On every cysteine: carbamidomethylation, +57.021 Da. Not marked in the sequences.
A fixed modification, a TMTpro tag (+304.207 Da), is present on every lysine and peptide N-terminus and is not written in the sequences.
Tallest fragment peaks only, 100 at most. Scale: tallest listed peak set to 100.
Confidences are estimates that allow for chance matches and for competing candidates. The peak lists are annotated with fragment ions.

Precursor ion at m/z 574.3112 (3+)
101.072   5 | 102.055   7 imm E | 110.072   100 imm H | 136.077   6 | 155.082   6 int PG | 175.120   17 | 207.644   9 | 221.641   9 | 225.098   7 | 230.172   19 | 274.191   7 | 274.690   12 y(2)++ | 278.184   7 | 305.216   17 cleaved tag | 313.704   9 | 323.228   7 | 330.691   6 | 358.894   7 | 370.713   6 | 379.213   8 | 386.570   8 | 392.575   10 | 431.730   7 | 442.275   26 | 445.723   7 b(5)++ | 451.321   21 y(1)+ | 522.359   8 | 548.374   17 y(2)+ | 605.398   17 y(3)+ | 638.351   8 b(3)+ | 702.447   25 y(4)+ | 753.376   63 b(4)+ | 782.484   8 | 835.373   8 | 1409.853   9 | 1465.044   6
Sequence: GFEDHEPGPK [near certain]
Mods: only the fixed ones
Monoisotopic mass: 1719.9077 Da
Error: +2.3 ppm
Matched intensity: 58%
Bonds covered: 7 of 9
From protein: Zinc finger CCCH domain-containing protein 10 (Zc3h10, Q8R205)
Location: 200-209
Species: Mus musculus
Order not shown by the fragments: G1-E3

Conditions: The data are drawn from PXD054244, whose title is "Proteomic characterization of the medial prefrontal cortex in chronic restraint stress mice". Species of origin: Mus musculus. The sample: material: medial prefrontal cortex. Protease for the digest: trypsin. MS used: Orbitrap Fusion Lumos.